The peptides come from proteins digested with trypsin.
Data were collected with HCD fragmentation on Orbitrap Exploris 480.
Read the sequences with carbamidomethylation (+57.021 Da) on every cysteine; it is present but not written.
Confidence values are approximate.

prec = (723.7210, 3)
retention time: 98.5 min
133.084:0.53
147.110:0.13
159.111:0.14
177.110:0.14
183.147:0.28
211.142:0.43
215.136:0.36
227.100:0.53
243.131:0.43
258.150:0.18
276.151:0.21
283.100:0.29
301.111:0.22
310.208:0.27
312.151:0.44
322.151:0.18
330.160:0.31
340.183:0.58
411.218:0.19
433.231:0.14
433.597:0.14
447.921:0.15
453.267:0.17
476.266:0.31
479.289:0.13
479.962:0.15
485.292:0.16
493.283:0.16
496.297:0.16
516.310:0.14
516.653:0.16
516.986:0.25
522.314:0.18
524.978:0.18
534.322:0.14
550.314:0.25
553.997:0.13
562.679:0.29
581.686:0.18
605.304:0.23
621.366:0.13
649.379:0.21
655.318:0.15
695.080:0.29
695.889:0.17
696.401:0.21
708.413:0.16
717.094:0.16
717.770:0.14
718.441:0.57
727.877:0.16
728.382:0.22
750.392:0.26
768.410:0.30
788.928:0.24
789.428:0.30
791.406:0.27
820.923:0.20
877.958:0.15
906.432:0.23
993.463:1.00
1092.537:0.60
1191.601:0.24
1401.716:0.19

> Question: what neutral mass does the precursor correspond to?
(m/z − 1.00728) × 3 = 2168.141 Da.

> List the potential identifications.
IESVPELPLVVSDSVESIEK (99%)

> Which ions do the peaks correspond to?
147.110 [y(1)+]; 215.136 [a(2)+]; 243.131 [b(2)+]; 276.151 [y(2)+]; 310.208 [PLV internal]; 312.151 [b(3)-H2O+]; 330.160 [b(3)+]; 340.183 [PEL internal]; 411.218 [b(4)-H2O+]; 453.267 [ELPL internal]; 476.266 [y(4)+]; 550.314 [PELPL internal]; 605.304 [y(5)+]; 655.318 [b(6)+]; 750.392 [b(7)-H2O+]; 768.410 [b(7)+]; 791.406 [y(7)+]; 906.432 [y(8)+]; 993.463 [y(9)+]; 1092.537 [y(10)+]; 1191.601 [y(11)+]; 1401.716 [y(13)+]

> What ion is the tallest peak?
m/z: 993.463 | Ion: y(9)+ | Description: the last 9 residues (SDSVESIEK), charge 1+

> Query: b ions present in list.
b2, b3, b6 and b7.